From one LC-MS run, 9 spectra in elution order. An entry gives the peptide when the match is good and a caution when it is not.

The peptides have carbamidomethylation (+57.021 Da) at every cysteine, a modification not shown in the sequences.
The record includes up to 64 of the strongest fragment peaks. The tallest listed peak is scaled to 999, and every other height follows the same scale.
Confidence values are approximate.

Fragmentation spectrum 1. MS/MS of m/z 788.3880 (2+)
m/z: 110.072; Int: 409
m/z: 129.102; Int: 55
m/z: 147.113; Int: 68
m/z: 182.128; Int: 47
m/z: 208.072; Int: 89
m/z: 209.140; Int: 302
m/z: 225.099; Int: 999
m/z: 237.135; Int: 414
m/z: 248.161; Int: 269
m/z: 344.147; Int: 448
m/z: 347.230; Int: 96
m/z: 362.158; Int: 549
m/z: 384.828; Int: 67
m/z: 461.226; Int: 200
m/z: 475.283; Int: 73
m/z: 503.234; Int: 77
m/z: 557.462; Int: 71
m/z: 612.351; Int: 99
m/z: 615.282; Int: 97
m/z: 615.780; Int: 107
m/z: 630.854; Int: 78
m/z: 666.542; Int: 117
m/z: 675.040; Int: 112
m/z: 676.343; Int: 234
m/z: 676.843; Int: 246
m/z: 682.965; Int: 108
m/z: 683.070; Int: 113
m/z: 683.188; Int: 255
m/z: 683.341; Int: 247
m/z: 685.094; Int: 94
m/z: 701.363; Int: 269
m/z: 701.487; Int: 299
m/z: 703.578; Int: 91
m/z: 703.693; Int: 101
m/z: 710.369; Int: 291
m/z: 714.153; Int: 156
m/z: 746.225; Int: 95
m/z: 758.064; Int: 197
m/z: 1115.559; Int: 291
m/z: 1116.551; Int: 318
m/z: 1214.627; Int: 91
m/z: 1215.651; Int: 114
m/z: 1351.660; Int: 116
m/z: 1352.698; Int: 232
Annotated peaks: 147.113 y1 +K, 248.161 y2 +T, 347.230 y3 +V, 475.283 y4 +Q, 612.351 y5 +H, 1115.559 y9, 1214.627 y10 +V, 676.343 y11++ +H, 225.099 b2 +SH, 362.158 b3 +H, 461.226 b4 +V, 615.282 b10++, 129.102 y1-H2O, 344.147 b3-H2O, 209.140 internal HV-CO, 237.135 internal HV, 110.072 immonium H, 615.780 b10++ iso1, 676.843 y11++ iso1
Match: SHHVTCELHQVTK
Estimated confidence: 99%
PTMs: only the fixed ones
Formula: C66H106N22O21S
Intensity explained: 57%
Order taken from the database: S1-H2, T5-L8

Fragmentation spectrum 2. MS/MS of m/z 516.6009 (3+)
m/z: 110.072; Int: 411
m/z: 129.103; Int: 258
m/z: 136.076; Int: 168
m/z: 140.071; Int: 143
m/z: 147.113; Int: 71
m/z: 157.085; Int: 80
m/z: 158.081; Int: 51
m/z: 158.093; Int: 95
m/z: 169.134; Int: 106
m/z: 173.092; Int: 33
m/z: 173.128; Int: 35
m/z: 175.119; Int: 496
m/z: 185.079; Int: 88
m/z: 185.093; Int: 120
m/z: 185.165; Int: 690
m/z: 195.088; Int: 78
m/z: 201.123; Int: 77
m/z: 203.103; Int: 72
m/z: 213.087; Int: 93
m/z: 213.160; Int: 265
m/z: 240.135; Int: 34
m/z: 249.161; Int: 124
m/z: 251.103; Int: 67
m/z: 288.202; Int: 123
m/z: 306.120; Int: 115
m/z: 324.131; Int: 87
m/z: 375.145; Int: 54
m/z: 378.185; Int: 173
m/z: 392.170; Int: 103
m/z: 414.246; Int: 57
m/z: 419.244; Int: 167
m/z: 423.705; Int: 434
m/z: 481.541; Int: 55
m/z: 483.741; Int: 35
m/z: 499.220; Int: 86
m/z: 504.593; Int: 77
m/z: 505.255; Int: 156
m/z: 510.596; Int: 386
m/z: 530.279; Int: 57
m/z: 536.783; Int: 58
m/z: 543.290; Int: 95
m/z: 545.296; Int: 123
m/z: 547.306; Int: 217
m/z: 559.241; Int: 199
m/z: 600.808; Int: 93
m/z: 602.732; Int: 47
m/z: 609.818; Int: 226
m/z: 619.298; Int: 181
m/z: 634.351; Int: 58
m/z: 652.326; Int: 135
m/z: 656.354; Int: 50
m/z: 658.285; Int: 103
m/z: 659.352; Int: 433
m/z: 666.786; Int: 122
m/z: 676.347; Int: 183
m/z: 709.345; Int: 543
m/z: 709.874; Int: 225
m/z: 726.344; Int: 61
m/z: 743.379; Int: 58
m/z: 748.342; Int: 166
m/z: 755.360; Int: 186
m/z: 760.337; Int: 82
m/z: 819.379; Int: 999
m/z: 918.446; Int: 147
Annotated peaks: 175.119 y1 +R, 288.202 y2 +L, 419.244 y3 +M, 547.306 y4 +Q, 676.347 y5 +E, 545.296 y8++ +REK, 609.818 y9++ +E, 659.352 y10++ +V, 709.874 y11++ +T, 158.093 y1-NH3, 530.279 y4-NH3, 536.783 y8-NH3++, 600.808 y9-H2O++, 213.087 b2-H2O, 726.344 b6-H2O, 203.103 a2, 510.596 prec-H2O+++, 414.246 internal REK, 543.290 internal EREK
Match: ETVEREKEQMLR
Estimated confidence: 99%
PTMs: none
Formula: C63H110N20O23S
Intensity explained: 31%
Order taken from the database: R5-K7

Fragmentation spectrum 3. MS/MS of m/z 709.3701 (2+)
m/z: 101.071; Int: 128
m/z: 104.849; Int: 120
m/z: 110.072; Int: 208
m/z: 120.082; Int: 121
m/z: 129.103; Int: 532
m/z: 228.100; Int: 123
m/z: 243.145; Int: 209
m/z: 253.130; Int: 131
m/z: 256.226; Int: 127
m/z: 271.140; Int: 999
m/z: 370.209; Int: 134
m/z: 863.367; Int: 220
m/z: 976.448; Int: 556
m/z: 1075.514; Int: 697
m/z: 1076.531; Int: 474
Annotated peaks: 976.448 y8, 1075.514 b9, 129.103 y1-H2O
Match: KSLIEDEEMPVK
Estimated confidence: 60%

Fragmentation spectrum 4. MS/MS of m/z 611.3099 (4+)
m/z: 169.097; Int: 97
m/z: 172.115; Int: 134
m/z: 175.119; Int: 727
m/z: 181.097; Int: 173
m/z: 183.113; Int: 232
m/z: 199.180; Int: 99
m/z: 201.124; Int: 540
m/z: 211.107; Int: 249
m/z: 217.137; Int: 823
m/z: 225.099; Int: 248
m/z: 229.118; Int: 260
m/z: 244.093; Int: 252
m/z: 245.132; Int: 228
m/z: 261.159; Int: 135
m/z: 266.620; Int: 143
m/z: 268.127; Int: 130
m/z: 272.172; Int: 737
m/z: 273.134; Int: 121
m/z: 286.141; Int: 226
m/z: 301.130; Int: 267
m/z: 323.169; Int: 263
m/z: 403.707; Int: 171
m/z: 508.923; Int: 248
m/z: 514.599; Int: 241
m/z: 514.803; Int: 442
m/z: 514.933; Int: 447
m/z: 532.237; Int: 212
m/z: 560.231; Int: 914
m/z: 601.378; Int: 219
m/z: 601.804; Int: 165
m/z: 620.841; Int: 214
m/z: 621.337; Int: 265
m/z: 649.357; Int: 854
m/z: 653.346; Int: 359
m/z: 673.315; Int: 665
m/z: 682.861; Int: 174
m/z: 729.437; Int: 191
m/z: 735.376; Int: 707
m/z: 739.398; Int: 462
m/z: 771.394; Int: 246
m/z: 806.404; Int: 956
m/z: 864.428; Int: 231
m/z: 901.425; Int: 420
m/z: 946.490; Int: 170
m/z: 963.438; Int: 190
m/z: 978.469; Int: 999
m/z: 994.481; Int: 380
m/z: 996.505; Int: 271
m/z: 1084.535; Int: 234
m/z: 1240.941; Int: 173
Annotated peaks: 175.119 y1 +R, 601.378 y5, 729.437 y6 +Q, 514.803 y9++ +GKN, 620.841 y11++ +PD, 649.357 y12++ +G, 771.394 y14++ +PM[+15.9949], 514.599 y14+++, 301.130 b2 +HY, 560.231 b4 +CV, 673.315 b5 +I, 901.425 b7 +LD, 739.398 y14-CH4SO++, 273.134 a2, 532.237 a4, 514.933 y14+++ iso1, 621.337 y11++ iso1
Match: HYCVILDPM[+15.9949]GPDGKNQLGQKR
Estimated confidence: 99%
PTMs: oxidation on M9
Formula: C104H168N32O32S2
Intensity explained: 40%
Order taken from the database: H1-Y2, C3-V4, L6-D7, P8-M9, P11-D12, G13-N15, L17-K20

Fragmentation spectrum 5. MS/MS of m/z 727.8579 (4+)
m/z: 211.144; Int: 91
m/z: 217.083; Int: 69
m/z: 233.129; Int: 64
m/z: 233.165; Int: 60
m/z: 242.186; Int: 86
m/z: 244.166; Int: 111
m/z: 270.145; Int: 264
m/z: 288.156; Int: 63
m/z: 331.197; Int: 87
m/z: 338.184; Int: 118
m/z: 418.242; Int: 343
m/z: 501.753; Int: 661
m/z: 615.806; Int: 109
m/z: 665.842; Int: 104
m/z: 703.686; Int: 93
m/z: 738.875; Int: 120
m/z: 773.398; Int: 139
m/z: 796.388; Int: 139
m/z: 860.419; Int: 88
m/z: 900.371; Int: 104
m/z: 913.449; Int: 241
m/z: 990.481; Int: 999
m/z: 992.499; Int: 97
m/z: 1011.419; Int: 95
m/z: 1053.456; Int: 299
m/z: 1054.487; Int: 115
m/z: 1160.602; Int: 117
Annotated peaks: 418.242 y4, 501.753 y9++, 615.806 y11++ +ID, 738.875 y13++ +FV, 796.388 y14++ +D, 860.419 y15++ +Q, 990.481 y17++ +PY, 773.398 y20+++ +PLK, 211.144 internal PL, 217.083 internal TD, 242.186 internal LK
Match: ATDSSEPLKPYQDFVIDSREPDATAR
Estimated confidence: 90%
PTMs: none
Formula: C125H194N34O46
Intensity explained: 58%
Order taken from the database: A1-E6, P7-K9, P10-Y11, F14-V15, I16-D17, S18-D22, A23-R26

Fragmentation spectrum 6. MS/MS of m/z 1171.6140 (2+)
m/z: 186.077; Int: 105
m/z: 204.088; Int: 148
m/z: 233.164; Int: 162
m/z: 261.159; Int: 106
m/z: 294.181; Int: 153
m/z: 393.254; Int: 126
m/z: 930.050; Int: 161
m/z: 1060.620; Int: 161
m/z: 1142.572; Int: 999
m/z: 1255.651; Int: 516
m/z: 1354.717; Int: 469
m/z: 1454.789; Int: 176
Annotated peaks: 1142.572 y10, 1255.651 y11 +L, 1354.717 y12 +V, 261.159 b2 +LF, 233.164 a2
Match: LFDSDPITVVLPEEVSKDNPK
Estimated confidence: 60%

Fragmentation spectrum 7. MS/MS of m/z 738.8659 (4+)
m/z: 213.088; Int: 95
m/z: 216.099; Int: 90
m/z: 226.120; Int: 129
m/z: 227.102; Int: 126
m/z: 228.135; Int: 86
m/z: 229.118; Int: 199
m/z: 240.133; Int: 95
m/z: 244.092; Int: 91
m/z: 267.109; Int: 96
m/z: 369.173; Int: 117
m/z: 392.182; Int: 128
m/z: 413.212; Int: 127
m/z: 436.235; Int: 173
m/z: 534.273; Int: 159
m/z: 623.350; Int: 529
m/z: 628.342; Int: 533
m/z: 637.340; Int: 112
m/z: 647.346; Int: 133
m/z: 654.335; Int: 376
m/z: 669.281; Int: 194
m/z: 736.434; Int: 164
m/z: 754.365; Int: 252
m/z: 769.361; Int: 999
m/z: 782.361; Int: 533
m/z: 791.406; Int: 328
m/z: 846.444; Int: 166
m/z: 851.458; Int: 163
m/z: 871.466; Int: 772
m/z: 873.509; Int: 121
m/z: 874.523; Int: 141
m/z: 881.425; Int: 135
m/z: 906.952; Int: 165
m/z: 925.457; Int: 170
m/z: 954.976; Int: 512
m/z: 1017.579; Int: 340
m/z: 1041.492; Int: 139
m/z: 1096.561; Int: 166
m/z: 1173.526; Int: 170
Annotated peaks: 413.212 y3 +HEK, 623.350 y5 +PL, 736.434 y6 +I, 851.458 y7 +D, 954.976 y16++, 669.281 b6, 782.361 b7 +I, 881.425 b8 +V, 754.365 a7
Match: VGHCTNIVYPPCDVQTFLDIPLHEK
Estimated confidence: 90%
PTMs: only the fixed ones
Formula: C132H202N34O39S2
Intensity explained: 29%
Order taken from the database: V1-N6, P10-L18, P21-L22, H23-K25

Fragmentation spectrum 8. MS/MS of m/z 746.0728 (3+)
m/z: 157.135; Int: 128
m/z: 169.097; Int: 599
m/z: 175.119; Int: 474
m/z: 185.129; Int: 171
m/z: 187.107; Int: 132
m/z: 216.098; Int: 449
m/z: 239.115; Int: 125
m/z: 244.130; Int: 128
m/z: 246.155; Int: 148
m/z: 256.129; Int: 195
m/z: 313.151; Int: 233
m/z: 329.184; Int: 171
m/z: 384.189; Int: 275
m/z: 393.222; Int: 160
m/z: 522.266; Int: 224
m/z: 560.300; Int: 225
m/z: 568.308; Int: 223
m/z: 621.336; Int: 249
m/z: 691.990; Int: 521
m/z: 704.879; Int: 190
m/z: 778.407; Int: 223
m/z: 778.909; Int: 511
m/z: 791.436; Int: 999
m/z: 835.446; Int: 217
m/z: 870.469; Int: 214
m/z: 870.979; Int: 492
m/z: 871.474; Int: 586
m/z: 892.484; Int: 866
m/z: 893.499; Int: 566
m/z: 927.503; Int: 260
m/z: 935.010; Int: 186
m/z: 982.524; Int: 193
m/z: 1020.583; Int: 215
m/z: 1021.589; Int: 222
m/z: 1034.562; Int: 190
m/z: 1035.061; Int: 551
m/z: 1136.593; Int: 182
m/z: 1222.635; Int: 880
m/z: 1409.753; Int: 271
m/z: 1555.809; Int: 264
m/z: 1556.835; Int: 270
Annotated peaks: 175.119 y1 +R, 246.155 y2 +A, 393.222 y3 +F, 522.266 y4 +E, 621.336 y5 +V, 791.436 y7 +GL, 892.484 y8 +T, 1020.583 y9 +K, 1222.635 y11 +SD, 704.879 y13++ +SV, 1555.809 y14 +F, 778.407 y14++, 870.469 y16++ +AL, 1034.562 y19++ +SQL, 169.097 b2 +AP, 256.129 b3 +S, 384.189 b4 +Q, 568.308 b6 +LA, 982.524 y18-NH3++, 157.135 internal LA-CO, 185.129 internal LA, 187.107 internal SV, 216.098 internal SQ, 244.130 internal DK, 313.151 internal PSQ, 329.184 internal SQL, 1021.589 y9 iso1
Match: APSQLALFSVSDKTGLVEFAR
Estimated confidence: 99%
PTMs: none
Formula: C101H162N26O31
Intensity explained: 63%
Order taken from the database: A1-P2, S9-V10, S11-D12, G15-L16

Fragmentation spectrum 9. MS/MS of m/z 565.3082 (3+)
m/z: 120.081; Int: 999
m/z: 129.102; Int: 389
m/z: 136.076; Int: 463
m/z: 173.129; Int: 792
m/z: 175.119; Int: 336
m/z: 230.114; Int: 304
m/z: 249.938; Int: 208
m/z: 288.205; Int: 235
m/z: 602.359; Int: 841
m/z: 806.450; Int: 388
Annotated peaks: 175.119 y1 +R, 288.205 y2 +L, 602.359 y5 +NSL, 806.450 y7 +GF, 230.114 b2 +TQ, 120.081 immonium F
Match: TQLGLLM[+15.9949]DGFNSLLR
Estimated confidence: 90%
PTMs: oxidation on M7
Formula: C74H124N20O23S
Intensity explained: 63%
Order taken from the database: T1-Q2, L3-D8, G9-F10, N11-L13

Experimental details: Species sampled: Mus musculus. Sample details: strain: GAN-KP gastric cancer cells; material: extracellular vesicles from conditioned medium. enzyme=trypsin. Spectra from Q Exactive.